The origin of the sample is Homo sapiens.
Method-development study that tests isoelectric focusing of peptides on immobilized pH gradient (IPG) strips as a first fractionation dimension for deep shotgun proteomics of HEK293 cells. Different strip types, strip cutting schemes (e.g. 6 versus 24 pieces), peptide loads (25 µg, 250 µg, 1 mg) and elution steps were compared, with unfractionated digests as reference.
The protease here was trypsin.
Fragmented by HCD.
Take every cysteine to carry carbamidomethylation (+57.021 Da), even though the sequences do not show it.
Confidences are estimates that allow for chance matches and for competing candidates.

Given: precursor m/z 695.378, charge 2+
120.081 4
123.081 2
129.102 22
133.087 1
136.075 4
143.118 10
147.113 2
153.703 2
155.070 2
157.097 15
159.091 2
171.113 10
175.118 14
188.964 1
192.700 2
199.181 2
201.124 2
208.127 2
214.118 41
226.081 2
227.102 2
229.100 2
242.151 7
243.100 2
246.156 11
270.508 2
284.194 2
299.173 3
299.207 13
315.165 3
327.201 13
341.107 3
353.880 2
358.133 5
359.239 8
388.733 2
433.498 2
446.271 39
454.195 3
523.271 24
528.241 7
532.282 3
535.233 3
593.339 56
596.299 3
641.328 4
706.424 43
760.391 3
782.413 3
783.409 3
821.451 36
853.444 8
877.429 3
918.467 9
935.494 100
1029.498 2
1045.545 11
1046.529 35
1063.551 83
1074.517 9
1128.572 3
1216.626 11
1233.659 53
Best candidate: (carb)-LGLQNDLFSLAR
P(correct): 0.99
Modifications: carbamylation on the N-terminus | Chemical formula: C61H100N18O19 | Calculated mass: 1388.7412 Da | Bond coverage: 11 of 11 | Protein match: Puromycin-sensitive aminopeptidase (NPEPPS, P55786) | Species: Homo sapiens | Observed mass: 1388.741 Da | Residues the ladder does not order: none
Annotation: 935.494 is y8+; 1063.551 is y9+; 593.339 is y5+; 1233.659 is y11+; 706.424 is y6+; 214.118 is b2+; 446.271 is y4+; 821.451 is y7+; 1046.529 is y9-NH3+; 523.271 is y9-H2O++; 129.102 is a1+; 157.097 is b1+; 175.118 is y1+; 327.201 is b3+; 299.207 is a3+; 246.156 is y2+; 1045.545 is y9-H2O+; 1216.626 is y11-NH3+; 171.113 is int GL; 143.118 is int GL-CO; 918.467 is y8-NH3+; 359.239 is y3+; 242.151 is int LQ; 358.133 is int QND; 120.081 is F immonium; 299.173 is int GLQ; 532.282 is y9++; 201.124 is int SL